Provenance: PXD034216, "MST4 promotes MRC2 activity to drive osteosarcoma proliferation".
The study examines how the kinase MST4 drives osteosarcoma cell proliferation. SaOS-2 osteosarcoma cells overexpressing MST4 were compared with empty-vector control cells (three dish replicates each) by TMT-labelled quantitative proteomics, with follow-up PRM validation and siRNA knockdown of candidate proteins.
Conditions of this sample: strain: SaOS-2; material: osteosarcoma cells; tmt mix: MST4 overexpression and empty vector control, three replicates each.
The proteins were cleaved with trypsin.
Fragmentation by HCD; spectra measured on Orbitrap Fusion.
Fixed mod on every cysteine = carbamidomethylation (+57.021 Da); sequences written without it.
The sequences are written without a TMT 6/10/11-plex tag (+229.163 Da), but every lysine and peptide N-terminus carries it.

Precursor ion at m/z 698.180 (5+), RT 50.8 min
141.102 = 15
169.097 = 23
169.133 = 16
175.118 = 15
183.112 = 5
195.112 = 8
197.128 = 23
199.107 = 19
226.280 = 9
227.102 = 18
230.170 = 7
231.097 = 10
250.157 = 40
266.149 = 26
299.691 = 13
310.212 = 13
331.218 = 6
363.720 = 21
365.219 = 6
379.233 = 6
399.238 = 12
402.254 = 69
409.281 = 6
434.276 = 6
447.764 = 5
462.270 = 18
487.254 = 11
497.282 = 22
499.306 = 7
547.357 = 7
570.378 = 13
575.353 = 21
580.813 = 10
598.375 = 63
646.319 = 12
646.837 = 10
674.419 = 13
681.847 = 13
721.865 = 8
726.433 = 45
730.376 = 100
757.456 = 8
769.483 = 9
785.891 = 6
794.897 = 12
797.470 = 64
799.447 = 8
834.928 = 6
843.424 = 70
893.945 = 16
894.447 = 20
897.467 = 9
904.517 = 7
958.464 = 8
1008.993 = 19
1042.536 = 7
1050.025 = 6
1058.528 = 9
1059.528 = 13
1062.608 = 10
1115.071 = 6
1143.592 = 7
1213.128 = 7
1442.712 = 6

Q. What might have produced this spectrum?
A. TAPVQAPPAPVIVTETPEPAMTSGVYRPPGAR (0.99)

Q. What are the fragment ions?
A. internal AP-CO (141.102), internal AP (169.097), internal PV-CO (169.133), y1 (175.118), internal PP (195.112), internal PV (197.128), internal TP (199.107), internal PE (227.102), whole tag (230.170), internal TE (231.097), internal APP (266.149), internal PVI (310.212), b1 (331.218), internal PAPV (365.219), b2 (402.254), internal PVIV (409.281), internal PPAPV (462.270), y14^3 (487.254), y5 (497.282), b3 (499.306), a4 (570.378), internal PPAPVI (575.353), y11^2 (580.813), b4 (598.375), y13^2 (681.847), y14-NH3^2 (721.865), b5 (726.433), y14^2 (730.376), y15-H2O^2 (785.891), y15^2 (794.897), b6 (797.470), y16^2 (843.424), y17^2 (893.945), y17^2 iso1 (894.447), y26^3 (897.467), y18^2 (958.464), y19^2 (1008.993), y10-NH3 (1042.536), y20^2 (1058.528), b9 (1062.608), y21^2 (1115.071), y11-NH3 (1143.592), y23^2 (1213.128), y14-NH3 (1442.712)